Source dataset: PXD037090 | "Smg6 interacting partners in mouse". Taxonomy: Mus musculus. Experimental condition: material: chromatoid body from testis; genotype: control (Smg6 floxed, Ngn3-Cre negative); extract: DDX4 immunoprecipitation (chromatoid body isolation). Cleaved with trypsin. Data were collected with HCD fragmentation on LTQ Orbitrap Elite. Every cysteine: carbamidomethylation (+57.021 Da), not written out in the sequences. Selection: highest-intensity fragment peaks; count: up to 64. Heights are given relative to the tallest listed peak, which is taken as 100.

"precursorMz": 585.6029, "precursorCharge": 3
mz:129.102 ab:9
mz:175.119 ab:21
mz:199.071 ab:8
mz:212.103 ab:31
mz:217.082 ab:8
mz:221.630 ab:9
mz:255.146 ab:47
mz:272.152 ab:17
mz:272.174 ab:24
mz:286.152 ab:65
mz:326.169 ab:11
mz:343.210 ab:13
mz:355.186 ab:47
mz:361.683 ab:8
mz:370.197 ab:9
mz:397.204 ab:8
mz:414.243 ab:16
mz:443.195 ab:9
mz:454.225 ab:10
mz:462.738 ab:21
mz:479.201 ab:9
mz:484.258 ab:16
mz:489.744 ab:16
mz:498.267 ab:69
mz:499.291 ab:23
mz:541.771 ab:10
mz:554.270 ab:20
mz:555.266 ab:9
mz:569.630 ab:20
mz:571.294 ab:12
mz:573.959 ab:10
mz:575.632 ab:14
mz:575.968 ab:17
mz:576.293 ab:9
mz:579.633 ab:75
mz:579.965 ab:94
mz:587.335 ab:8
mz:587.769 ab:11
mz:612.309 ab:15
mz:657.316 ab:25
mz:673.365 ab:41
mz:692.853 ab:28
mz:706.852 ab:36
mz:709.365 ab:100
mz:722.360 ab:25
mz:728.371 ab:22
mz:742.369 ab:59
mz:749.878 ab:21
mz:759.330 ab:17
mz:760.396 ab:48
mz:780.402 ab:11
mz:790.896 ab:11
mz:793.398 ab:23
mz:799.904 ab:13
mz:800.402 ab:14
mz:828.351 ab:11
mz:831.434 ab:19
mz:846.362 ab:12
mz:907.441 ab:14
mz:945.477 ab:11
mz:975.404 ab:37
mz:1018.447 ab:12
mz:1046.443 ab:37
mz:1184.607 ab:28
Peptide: ESRAEGESEAPNPEPR
Probability: 99%
Modified residues: none
Calculated monoisotopic mass: 1753.7867 Da
Precursor error: +0.1 ppm
Matched intensity: 32%
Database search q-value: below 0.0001
Organism: Mus musculus
Peak identities: 175.119: y1 | 199.071: b2-H2O | 217.082: b2 | 255.146: y2-NH3 | 272.174: y2 | 355.186: y6++ | 479.201: b9-H2O++ | 498.267: y4 | 612.309: y5 | 709.365: y6 | 759.330: b7 | 780.402: y7 | 828.351: b8-H2O | 846.362: b8 | 975.404: b9 | 1018.447: a10 | 1046.443: b10